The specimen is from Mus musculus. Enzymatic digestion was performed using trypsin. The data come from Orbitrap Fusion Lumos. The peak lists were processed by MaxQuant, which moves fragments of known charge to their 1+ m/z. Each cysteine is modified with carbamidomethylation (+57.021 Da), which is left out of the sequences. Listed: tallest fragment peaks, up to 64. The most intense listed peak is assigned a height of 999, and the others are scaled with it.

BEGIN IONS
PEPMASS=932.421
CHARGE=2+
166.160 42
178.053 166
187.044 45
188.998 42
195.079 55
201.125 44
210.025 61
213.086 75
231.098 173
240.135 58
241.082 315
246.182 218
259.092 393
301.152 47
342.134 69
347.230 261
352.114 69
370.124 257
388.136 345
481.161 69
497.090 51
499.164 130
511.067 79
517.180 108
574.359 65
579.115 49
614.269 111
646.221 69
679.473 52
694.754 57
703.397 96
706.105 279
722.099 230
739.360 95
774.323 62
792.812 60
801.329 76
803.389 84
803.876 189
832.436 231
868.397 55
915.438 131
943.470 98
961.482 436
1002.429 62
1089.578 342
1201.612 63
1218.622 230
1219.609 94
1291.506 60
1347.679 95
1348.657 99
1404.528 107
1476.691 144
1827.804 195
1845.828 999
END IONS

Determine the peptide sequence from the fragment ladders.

The precursor is at m/z 932.421, its charge is 2+, and its neutral mass is 1862.827 Da.

For the y series, read from the C-terminus and start from water plus a proton (19.018):
y2 246.182: +227.164 = a gap that could be K + V
y3 347.230: +101.048 = T
y5 574.359: +227.129 = a gap that could be A + R, or L/I + N, or Q + V
y6 703.397: +129.038 = E
y7 832.436: +129.039 = E
y8 961.482: +129.046 = E
y9 1089.578: +128.096 = K
y10 1218.622: +129.044 = E
y11 1347.679: +129.057 = E
The whole peptide (MH+) lies 516.16 above the last y ion, matching an unresolved gap

From a start of one proton (1.007), the b ions read from the N-terminal end:
b2 259.092: +258.085 = possibly E + E
b3 388.136: +129.044 = E
b4 517.180: +129.044 = E
b5 646.221: +129.041 = E
b? 1404.528: +758.307 = an unresolved gap

Between the cleavages of b 1404.528 and y 574.359, by the precursor mass: 114.04 = N
Between the cleavages of b 1404.528 and y 347.230, by the precursor mass: 113.08 = L/I

Putting the steps together: [gap 258.085]EEEEKEEENLT[gap 227.164]. This is not a full sequence. L stands for leucine or isoleucine, which have the same mass.

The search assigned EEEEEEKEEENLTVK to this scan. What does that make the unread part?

258.085: EE, 258.085 by calculation
227.164: VK, 227.163 by calculation
Calculated mass 1862.827 Da; observed 1862.827 Da.

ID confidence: near certain, 99%
Peak identities: 201.125 = TV internal | 231.098 = a2 | 241.082 = b2-H2O | 246.182 = y2 | 259.092 = b2 | 347.230 = y3 | 370.124 = b3-H2O | 388.136 = b3 | 499.164 = b4-H2O | 517.180 = b4 | 574.359 = y5 | 646.221 = b5 | 703.397 = y6 | 801.329 = b13-NH3²⁺ | 803.389 = y13²⁺ | 832.436 = y7 | 943.470 = y8-H2O | 961.482 = y8 | 1089.578 = y9 | 1201.612 = y10-NH3 | 1218.622 = y10 | 1347.679 = y11 | 1404.528 = b11 | 1476.691 = y12